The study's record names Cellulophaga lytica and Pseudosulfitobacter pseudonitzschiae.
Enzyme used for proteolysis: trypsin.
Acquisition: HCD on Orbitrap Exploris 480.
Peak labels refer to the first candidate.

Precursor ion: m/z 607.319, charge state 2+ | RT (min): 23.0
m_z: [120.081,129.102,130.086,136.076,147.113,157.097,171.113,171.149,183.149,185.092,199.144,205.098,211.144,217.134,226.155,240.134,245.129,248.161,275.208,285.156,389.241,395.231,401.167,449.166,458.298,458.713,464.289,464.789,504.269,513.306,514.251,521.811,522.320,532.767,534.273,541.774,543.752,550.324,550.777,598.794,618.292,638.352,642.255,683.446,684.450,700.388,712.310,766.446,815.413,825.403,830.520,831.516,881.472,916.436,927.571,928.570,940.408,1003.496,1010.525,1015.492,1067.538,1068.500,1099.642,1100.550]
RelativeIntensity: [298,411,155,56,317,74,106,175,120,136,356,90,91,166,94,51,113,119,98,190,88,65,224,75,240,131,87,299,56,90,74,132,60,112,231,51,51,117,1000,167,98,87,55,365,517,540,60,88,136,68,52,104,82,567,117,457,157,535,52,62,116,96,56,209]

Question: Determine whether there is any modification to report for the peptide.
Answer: None.

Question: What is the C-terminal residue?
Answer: K, that is, lysine.

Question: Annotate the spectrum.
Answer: 129.102 y1-H2O, 130.086 y1-NH3, 147.113 y1, 183.149 a2, 211.144 b2, 389.241 y3, 401.167 internal PSTD, 504.269 y4, 514.251 b5, 541.774 y10-H2O^2, 550.777 y10^2, 700.388 y6, 815.413 y7, 825.403 b8, 1003.496 y9, 1067.538 b10, 1100.550 y10

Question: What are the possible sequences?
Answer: {"IPSTDPVDLEK": "very high, 99%"}

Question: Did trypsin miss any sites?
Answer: Missed sites: 0.

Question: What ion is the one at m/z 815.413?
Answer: The peak at m/z 815.413 is y7: the last 7 residues (DPVDLEK), charge 1+.

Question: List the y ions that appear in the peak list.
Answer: y1, y3, y4, y6, y7, y9 and y10.

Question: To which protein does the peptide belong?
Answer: PKD/Chitinase domain-containing protein (Celly_2489, F0RI25, Cellulophaga lytica), residues 235 to 245.